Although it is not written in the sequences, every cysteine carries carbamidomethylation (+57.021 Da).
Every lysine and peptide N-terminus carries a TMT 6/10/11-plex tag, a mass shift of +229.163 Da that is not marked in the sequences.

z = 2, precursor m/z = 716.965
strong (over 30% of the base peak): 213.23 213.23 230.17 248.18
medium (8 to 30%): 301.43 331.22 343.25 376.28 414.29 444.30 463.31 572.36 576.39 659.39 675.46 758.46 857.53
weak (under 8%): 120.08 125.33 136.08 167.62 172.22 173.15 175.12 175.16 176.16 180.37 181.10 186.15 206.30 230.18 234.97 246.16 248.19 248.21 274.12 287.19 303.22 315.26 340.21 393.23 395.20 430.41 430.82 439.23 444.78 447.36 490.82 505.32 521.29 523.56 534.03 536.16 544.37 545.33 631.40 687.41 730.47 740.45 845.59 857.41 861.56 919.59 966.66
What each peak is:
m/z 230.17: intact tag
m/z 303.22: a1
m/z 331.22: b1
m/z 376.28: y1
m/z 444.30: b2
m/z 463.31: y2
m/z 544.37: a3
m/z 572.36: b3
m/z 576.39: y3
m/z 631.40: a4
m/z 659.39: b4
m/z 675.46: y4
m/z 730.47: a5
m/z 740.45: b5-H2O
m/z 758.46: b5
m/z 857.53: b6
m/z 861.56: y6
Matches:
  TLQSVVLSK (prob. 99%)
Modified residues: only the fixed ones
Formula: C59[13C]8H119N13[15N]2O18
Matched intensity: 46%
Bond coverage: 8 of 8
Order taken from the database: none

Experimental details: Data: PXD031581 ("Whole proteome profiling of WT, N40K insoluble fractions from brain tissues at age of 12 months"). The origin of the sample is Mus musculus. The proteins underwent trypsin digestion. Run on Q Exactive HF, fragmented with HCD.